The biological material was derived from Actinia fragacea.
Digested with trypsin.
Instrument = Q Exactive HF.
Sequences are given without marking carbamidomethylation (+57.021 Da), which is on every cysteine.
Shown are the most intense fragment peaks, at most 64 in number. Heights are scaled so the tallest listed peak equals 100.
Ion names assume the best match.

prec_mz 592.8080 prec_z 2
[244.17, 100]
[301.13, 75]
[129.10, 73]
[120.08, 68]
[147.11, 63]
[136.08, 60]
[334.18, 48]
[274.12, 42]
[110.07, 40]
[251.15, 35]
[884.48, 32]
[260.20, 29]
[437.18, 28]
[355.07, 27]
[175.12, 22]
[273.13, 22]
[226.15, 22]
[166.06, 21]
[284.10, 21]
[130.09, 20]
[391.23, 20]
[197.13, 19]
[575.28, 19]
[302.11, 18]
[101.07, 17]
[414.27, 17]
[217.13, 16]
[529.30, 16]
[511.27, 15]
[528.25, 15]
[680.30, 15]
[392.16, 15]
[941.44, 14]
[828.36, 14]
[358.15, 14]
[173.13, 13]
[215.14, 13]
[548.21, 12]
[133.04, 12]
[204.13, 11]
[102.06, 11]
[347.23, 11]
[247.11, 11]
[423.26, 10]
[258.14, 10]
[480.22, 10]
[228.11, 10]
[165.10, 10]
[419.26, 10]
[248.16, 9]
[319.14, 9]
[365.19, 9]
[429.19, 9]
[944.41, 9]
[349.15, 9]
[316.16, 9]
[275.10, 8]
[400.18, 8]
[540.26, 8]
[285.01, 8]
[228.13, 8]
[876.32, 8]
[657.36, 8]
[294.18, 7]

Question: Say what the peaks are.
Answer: 147.11 -> y1, 244.17 -> y2, 414.27 -> y4, 529.30 -> y5, 657.36 -> y7, 884.48 -> y10, 511.27 -> y11²⁺, 301.13 -> b2, 358.15 -> b3, 429.19 -> b4, 528.25 -> b5, 828.36 -> b9, 941.44 -> b10, 129.10 -> y1-H2O, 130.09 -> y1-NH3, 226.15 -> y2-H2O, 273.13 -> a2, 228.13 -> internal GAV, 365.19 -> internal HGAV, 110.07 -> Imm-H, 136.08 -> Imm-Y

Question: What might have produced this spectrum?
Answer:
- YHGAVGAN(+0.98)GIPK, 0.99

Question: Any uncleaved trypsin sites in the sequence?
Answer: None were missed.

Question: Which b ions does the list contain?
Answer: b2, b3, b4, b5, b9 and b10.